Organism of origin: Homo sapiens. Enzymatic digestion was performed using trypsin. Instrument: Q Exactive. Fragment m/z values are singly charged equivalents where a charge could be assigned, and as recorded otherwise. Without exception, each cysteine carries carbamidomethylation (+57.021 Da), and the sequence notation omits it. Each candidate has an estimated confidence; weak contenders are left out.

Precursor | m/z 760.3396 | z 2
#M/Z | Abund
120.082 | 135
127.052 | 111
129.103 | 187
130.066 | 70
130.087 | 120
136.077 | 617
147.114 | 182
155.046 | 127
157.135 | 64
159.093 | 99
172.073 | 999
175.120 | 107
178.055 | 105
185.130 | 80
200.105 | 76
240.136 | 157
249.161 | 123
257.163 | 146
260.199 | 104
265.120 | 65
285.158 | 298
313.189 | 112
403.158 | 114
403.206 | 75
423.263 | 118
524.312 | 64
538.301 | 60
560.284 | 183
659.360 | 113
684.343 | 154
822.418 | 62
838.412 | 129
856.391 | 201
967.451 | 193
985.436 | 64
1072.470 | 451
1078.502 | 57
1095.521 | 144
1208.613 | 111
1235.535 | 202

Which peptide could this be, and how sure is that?
1. GNLYSEGDCTYLK (prob. 0.99)

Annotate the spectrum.
147.114 is y1 +K | 260.199 is y2 +L | 423.263 is y3 +Y | 524.312 is y4 +T | 684.343 is y5 +C | 856.391 is y7 +GD | 985.436 is y8 +E | 1072.470 is y9 +S | 1235.535 is y10 +Y | 172.073 is b2 +GN | 285.158 is b3 +L | 129.103 is y1-H2O | 130.087 is y1-NH3 | 155.046 is b2-NH3 | 257.163 is a3 | 265.120 is TY internal | 136.077 is Imm-Y

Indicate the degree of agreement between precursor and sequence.
The error is -0.9 ppm relative to the theoretical m/z of 760.3403.

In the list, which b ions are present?
b2 and b3.

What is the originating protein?
Methylcrotonoyl-CoA carboxylase subunit alpha, mitochondrial (MCCC1, Q96RQ3), residues 587 to 599.

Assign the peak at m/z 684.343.
The ion y5 accounts for m/z 684.343: the last 5 residues (CTYLK), charge 1+.